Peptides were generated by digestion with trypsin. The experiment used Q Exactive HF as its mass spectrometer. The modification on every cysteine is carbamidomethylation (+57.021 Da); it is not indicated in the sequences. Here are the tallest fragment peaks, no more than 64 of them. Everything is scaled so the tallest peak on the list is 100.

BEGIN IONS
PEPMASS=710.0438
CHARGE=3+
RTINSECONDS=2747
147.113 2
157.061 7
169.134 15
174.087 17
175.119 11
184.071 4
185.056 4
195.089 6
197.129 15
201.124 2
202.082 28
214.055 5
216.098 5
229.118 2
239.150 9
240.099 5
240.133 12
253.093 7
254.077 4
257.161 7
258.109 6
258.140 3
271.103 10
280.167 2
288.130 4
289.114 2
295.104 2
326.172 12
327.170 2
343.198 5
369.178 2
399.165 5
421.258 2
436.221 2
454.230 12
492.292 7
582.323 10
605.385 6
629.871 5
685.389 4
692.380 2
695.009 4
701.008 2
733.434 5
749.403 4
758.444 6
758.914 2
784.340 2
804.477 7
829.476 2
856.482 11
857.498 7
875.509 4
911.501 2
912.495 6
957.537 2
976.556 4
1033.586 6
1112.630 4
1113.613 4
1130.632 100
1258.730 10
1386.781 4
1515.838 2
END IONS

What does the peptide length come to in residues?
Its length is 20 residues.

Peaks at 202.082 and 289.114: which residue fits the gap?
Difference 87.032, in line with serine (S) (residue mass 87.032).

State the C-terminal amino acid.
Arginine, R.

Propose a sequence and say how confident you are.
1) NSSQPVEQKPGTAAQLAFVR - near certain

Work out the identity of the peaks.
[(1130.632, "y_11"), (202.082, "b_2"), (174.087, "a_2"), (169.134, "PV-CO internal"), (197.129, "PV internal"), (326.172, "PVE internal"), (454.230, "QPVE internal"), (856.482, "y_16++"), (175.119, "y_1"), (1258.730, "y_12"), (271.103, "b_3-H2O"), (582.323, "PVEQK internal"), (492.292, "y_4"), (804.477, "y_7"), (257.161, "y_2-NH3"), (605.385, "y_5"), (1033.586, "y_10"), (258.109, "EQ internal"), (733.434, "y_6"), (216.098, "SQ internal"), (629.871, "y_12++"), (240.099, "EQ-H2O internal"), (399.165, "b_4-H2O"), (685.389, "y_13-NH3++"), (1113.613, "y_11-NH3"), (1386.781, "y_13"), (875.509, "y_8"), (1112.630, "y_11-H2O"), (184.071, "b_2-H2O"), (976.556, "y_9"), (749.403, "y_14-H2O++"), (185.056, "b_2-NH3"), (201.124, "VE-CO internal"), (289.114, "b_3"), (911.501, "y_17-H2O++"), (229.118, "VE internal"), (421.258, "y_3"), (1515.838, "y_14")]

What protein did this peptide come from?
Fibronectin type-III domain-containing protein (DPMN_005633, A0A9D4MSK6), residues 728 to 747.

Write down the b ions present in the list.
b2 and b3.

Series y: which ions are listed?
y1, y3, y4, y5, y6, y7, y8, y9, y10, y11, y12, y13, y14 and y16.